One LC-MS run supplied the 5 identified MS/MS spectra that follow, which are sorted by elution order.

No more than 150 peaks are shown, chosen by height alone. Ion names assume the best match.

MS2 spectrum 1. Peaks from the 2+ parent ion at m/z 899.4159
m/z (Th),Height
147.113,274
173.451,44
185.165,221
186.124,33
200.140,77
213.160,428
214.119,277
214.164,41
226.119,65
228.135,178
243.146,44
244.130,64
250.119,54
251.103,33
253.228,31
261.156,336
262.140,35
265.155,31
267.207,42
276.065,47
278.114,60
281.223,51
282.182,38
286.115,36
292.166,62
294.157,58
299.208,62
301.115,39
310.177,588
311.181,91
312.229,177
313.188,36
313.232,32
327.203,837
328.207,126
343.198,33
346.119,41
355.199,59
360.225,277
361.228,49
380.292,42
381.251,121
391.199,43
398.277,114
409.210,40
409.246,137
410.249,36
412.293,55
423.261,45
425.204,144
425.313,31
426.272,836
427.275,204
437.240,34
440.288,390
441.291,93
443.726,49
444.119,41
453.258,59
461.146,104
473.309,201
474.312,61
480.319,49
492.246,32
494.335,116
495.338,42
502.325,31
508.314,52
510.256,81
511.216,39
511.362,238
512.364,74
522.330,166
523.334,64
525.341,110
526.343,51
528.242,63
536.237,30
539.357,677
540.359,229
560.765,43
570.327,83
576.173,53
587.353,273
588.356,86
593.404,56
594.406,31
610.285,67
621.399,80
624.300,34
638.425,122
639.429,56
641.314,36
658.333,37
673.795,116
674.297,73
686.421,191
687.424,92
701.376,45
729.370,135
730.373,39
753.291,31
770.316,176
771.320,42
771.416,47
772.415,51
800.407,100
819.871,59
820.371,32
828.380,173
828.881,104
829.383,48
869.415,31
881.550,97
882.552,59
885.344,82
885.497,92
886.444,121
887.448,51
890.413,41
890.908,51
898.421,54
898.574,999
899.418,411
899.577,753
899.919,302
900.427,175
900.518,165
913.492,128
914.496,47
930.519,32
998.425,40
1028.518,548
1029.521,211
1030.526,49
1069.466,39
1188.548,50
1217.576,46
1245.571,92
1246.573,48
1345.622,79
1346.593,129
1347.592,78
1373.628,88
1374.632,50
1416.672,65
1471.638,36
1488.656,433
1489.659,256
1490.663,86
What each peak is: 147.113 y1, 226.119 int APG, 292.166 y2-H2O, 301.115 int GQD, 310.177 y2, 311.181 int PGR, 346.119 int C[+57.0215]GQ, 425.204 y3, 453.258 b5, 461.146 int DC[+57.0215]GQ, 536.237 y4-NH3, 610.285 y5, 658.333 int PGRFEA, 701.376 a7, 729.370 b7, 730.373 b7 M+1, 753.291 y6-NH3, 770.316 y6, 771.320 y6 M+1, 772.415 a8, 800.407 b8, 819.871 y14-NH3++, 820.371 y14-NH3++ M+1, 828.380 y14++, 828.881 y14++ M+1, 829.383 y14++ M+2, 885.344 y7, 885.497 a9, 890.413 precursor-H2O++, 890.908 precursor-NH3++, 899.418 precursor++, 899.919 precursor++ M+1, 900.427 precursor++ M+2, 913.492 b9, 914.496 b9 M+1, 998.425 y8, 1028.518 b10, 1029.521 b10 M+1, 1030.526 b10 M+2, 1069.466 y9, 1188.548 b11, 1217.576 a12, 1245.571 b12, 1246.573 b12 M+1, 1373.628 b13, 1374.632 b13 M+1, 1471.638 b14-NH3, 1488.656 b14, 1489.659 b14 M+1, 1490.663 b14 M+2
Best match: AAPGRFEALDC[+57.0215]GQDYK
Probability correct: 0.99
Not ruled out: none found
Cleavages seen: 11 of 15 | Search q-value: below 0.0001 | Protein's organism: Fusobacterium nucleatum

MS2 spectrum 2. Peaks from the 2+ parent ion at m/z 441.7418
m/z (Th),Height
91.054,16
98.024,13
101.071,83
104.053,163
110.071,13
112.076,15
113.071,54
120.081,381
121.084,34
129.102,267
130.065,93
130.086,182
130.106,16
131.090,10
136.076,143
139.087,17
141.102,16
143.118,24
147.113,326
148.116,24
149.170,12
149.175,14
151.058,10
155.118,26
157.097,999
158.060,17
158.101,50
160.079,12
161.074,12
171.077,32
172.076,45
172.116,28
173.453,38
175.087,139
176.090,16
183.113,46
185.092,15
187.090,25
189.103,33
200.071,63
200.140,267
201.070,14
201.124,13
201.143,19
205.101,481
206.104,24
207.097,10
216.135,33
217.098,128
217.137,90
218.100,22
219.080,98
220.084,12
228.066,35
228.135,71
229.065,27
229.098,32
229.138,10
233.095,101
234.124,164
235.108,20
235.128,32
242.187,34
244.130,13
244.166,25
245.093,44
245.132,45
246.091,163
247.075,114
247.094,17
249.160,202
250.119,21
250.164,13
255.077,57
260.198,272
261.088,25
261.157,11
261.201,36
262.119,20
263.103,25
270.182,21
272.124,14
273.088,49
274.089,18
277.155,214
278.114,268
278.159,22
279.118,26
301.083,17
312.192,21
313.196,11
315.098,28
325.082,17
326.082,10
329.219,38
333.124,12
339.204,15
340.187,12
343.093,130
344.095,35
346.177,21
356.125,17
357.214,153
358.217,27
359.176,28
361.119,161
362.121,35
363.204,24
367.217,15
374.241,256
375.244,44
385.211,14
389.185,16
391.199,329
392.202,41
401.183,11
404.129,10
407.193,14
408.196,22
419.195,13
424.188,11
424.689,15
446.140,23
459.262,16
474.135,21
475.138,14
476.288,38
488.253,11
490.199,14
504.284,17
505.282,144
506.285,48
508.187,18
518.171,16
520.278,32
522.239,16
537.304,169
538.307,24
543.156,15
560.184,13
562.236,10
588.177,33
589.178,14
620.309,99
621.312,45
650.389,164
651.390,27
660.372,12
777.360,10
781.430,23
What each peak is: 104.053 Imm-M, 129.102 y1-H2O, 130.086 y1-NH3, 130.106 y1-H2O M+1, 131.090 y1-NH3 M+1, 136.076 Imm-Y, 147.113 y1, 148.116 y1 M+1, 205.101 a2, 206.104 a2 M+1, 233.095 b2, 242.187 y2-H2O, 260.198 y2, 261.201 y2 M+1, 346.177 b3, 357.214 y3-NH3, 358.217 y3-NH3 M+1, 374.241 y3, 375.244 y3 M+1, 391.199 int LYN, 392.202 int LYN M+1, 408.196 int MLY, 504.284 int LYNI, 520.278 y4-NH3, 522.239 int MLYN, 537.304 y4, 538.307 y4 M+1, 650.389 y5, 651.390 y5 M+1, 781.430 y6
Best match: TMLYNIK
Probability correct: 0.99
Not ruled out: none found
Cleavages seen: 6 of 6 | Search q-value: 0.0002 | Protein's organism: Fusobacterium nucleatum

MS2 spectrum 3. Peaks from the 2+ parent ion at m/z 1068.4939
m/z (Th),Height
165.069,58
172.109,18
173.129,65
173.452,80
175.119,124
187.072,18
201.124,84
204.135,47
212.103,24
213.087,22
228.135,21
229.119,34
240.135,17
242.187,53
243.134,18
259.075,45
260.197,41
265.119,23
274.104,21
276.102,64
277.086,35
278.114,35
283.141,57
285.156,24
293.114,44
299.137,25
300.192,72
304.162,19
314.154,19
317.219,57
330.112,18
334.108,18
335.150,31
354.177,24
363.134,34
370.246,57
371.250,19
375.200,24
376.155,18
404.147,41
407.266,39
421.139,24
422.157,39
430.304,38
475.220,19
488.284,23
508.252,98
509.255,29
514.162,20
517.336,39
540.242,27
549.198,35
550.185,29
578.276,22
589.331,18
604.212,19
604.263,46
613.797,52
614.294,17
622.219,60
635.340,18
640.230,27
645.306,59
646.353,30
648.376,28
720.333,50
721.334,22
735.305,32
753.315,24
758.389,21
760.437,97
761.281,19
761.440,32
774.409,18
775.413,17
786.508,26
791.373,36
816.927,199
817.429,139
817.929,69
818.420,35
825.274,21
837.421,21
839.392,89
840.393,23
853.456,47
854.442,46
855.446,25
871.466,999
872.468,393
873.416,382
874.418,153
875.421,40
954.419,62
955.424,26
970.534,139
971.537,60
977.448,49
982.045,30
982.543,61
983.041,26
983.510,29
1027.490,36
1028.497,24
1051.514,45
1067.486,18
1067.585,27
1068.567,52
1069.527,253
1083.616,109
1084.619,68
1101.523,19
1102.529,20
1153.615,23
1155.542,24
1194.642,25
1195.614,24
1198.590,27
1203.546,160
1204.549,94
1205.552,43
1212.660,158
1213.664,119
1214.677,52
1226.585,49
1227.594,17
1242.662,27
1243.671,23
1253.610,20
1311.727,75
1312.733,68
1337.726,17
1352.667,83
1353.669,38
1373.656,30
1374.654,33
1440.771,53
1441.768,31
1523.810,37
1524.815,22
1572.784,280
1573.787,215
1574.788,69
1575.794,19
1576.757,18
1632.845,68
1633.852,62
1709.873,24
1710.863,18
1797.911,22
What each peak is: 175.119 y1, 212.103 b2-CH4SO, 259.075 b2-NH3, 274.104 int SGE, 276.102 b2, 283.141 int PQG, 299.137 b3-CH4SO, 304.162 y2, 334.108 int GEM[+15.9949], 363.134 b3, 375.200 y3, 376.155 int M[+15.9949]EV, 421.139 int SGEM[+15.9949], 488.284 y4, 549.198 b5, 589.331 y5, 646.353 y6, 761.281 b7-CH4SO, 774.409 y7, 775.413 y7 M+1, 825.274 b7, 853.456 y8-H2O, 854.442 y8-NH3, 855.446 y8-NH3 M+1, 871.466 y8, 872.468 y8 M+1, 970.534 y9, 971.537 y9 M+1, 1083.616 y10, 1084.619 y10 M+1, 1194.642 y11-H2O, 1212.660 y11, 1213.664 y11 M+1, 1214.677 y11 M+2, 1311.727 y12, 1312.733 y12 M+1, 1440.771 y13, 1441.768 y13 M+1, 1523.810 y14-CH4SO, 1524.815 y14-CH4SO M+1, 1709.873 y16-CH4SO, 1710.863 y16-CH4SO M+1
Best match: M[+15.9949]QSGEM[+15.9949]EVELVPQGTLAER
Probability correct: 0.90
Not ruled out: none found
Cleavages seen: 16 of 18 | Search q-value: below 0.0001 | Protein's organism: Fusobacterium nucleatum

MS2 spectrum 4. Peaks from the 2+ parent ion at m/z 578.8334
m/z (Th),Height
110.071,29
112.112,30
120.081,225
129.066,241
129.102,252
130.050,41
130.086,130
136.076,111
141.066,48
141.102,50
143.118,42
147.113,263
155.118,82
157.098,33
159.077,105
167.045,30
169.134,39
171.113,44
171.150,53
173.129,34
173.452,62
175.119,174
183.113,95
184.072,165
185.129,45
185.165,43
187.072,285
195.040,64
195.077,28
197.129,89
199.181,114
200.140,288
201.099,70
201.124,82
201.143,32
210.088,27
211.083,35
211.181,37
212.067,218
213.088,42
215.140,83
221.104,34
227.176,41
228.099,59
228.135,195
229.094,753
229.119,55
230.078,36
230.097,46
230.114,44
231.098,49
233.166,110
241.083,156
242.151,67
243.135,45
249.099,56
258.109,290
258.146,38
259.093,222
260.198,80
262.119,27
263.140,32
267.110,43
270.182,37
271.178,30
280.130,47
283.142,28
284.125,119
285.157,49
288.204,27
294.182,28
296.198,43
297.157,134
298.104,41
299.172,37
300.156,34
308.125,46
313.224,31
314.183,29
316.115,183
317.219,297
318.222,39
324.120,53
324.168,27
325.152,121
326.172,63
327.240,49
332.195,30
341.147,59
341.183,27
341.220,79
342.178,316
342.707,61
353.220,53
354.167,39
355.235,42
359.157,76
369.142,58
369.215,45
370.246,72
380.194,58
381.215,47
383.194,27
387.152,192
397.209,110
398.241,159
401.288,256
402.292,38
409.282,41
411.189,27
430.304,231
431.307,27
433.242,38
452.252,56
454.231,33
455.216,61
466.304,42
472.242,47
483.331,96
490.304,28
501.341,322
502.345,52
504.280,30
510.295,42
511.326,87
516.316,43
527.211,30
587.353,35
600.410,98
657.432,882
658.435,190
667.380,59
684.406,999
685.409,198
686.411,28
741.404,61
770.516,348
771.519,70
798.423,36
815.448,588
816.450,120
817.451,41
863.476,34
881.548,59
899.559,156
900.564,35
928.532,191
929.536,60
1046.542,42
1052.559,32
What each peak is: 129.066 b2, 129.102 y1-H2O, 130.086 y1-NH3, 147.113 y1, 228.135 int GVA, 230.114 a3, 242.151 int ALG, 258.109 b3, 260.198 y2, 270.182 int IGV, 298.104 int GEE-H2O, 300.156 int EIG, 316.115 int GEE, 317.219 y3, 318.222 y3 M+1, 341.220 int IGVA, 355.235 int ALGI, 359.157 a4, 369.142 b4-H2O, 387.152 b4, 430.304 y4, 431.307 y4 M+1, 501.341 y5, 502.345 y5 M+1, 600.410 y6, 657.432 y7, 658.435 y7 M+1, 770.516 y8, 771.519 y8 M+1, 881.548 y9-H2O, 899.559 y9, 900.564 y9 M+1
Best match: AGEEIGVALGIK
Probability correct: 0.99
Not ruled out: none found
Cleavages seen: 10 of 11 | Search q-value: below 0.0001 | Protein's organism: Fusobacterium nucleatum
Probable co-eluting peptide: NNIMPADLIR, 2+, precursor 578.81. Ions: 175.119 y1, 229.094 b2, 288.204 y2, 342.178 b3, 401.288 y3, 516.316 y4, 587.353 y5, 684.406 y6, 815.448 y7, 928.532 y8

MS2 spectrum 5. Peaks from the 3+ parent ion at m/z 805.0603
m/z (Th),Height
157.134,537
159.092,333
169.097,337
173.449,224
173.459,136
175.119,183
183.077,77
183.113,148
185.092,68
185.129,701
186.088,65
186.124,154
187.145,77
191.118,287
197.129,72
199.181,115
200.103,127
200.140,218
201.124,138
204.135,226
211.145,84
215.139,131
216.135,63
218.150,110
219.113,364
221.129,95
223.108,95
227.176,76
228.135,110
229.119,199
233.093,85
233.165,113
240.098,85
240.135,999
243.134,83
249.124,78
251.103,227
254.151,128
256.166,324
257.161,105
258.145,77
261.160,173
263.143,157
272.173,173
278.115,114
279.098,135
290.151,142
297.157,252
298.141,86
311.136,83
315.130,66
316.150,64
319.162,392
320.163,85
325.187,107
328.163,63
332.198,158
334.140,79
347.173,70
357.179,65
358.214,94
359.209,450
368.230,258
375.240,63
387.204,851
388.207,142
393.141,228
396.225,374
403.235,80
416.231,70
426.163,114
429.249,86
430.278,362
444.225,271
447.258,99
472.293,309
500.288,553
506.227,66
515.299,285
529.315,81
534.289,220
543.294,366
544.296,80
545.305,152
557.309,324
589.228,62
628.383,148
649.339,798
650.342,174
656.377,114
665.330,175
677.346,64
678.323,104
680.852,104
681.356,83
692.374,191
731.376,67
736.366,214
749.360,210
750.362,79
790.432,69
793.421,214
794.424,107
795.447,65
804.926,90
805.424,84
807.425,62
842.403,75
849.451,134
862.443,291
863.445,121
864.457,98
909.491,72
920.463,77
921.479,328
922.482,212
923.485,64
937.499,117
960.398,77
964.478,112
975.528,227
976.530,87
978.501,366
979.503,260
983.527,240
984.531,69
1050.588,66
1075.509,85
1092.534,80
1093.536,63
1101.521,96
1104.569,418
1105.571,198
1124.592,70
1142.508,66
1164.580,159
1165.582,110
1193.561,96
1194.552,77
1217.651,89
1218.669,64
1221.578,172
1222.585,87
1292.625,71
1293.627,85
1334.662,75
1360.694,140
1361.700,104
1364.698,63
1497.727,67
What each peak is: 157.134 a2, 185.129 b2, 186.124 y2-H2O, 204.135 y2, 256.166 b3, 319.162 y3, 320.163 y3 M+1, 375.240 a4, 403.235 b4, 429.249 y4-H2O, 447.258 y4, 534.289 y5, 665.330 y6, 736.366 y7, 842.403 y15++, 849.451 y8, 964.478 y9, 1075.509 y10-NH3, 1092.534 y10, 1093.536 y10 M+1, 1221.578 y11, 1222.585 y11 M+1, 1334.662 y12, 1497.727 y13
Best match: ALAFAQQADYLEQDLAMSKDGK
Probability correct: 0.99
Not ruled out: none found
Cleavages seen: 16 of 21 | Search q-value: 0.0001 | Protein's organism: Fusobacterium nucleatum
Probable co-eluting peptide: LDSVGYHSLEM[+15.9949]WGGATFDAALR, 3+, precursor 804.71. Ions: 175.119 y1, 229.119 b2, 316.150 b3, 430.278 y4, 545.305 y5, 692.374 y6, 793.421 y7, 864.457 y8, 921.479 y9, 978.501 y10, 1101.521 b10, 1164.580 y11

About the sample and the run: The specimen is from Fusobacterium nucleatum subsp. nucleatum ATCC 23726. Proteins were proteolysed with trypsin. The fragmentation method was HCD, and the measurements were made on Orbitrap Fusion.